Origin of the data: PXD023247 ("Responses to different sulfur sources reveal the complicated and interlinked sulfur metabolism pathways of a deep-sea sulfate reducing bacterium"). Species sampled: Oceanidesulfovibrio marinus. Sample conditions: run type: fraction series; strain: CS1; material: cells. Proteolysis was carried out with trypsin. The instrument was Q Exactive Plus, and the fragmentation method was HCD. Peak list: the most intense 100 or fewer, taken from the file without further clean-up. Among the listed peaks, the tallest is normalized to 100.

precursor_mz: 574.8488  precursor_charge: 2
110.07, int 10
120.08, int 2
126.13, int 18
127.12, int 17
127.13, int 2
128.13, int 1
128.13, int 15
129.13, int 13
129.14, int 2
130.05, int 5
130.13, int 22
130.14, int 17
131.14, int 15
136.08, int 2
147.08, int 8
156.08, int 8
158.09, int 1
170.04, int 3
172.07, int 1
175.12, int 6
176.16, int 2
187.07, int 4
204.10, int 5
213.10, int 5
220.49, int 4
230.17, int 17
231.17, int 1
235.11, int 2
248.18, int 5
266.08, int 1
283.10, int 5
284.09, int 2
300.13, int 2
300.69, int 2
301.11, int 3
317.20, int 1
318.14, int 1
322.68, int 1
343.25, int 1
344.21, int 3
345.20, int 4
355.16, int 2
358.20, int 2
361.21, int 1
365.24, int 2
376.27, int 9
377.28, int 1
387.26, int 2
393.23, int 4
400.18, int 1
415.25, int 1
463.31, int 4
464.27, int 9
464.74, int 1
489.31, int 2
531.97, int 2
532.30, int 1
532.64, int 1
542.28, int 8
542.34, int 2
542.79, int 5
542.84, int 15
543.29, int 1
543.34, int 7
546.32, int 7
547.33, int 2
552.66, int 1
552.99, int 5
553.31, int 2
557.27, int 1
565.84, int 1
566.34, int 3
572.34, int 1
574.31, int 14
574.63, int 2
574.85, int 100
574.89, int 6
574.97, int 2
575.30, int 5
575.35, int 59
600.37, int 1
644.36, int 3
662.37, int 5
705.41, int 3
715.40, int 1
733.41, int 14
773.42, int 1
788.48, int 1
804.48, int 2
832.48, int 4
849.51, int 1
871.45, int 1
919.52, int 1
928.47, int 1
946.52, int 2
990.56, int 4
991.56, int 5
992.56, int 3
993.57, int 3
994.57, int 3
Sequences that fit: {"(tmt)-NAMGAVK(tmt)": "90%"}
Modifications: a TMT 6/10/11-plex tag on the N-terminus and a TMT 6/10/11-plex tag on K7 | Monoisotopic mass: 1147.6789 Da | Share of listed intensity explained: 44% | Backbone bonds with an ion: 3 of 6
Fragment assignments: 126.13 [reporter], 127.12 [reporter], 127.13 [reporter], 128.13 [reporter], 128.13 [reporter], 129.13 [reporter], 129.14 [reporter], 130.13 [reporter], 130.14 [reporter], 131.14 [reporter], 230.17 [tag ion], 231.17 [tag ion isotope], 344.21 [b1], 376.27 [y1], 377.28 [y1 isotope], 387.26 [a2], 415.25 [b2], 565.84 [precursor-H2O++], 566.34 [precursor-NH3++], 574.85 [precursor++], 773.42 [b6]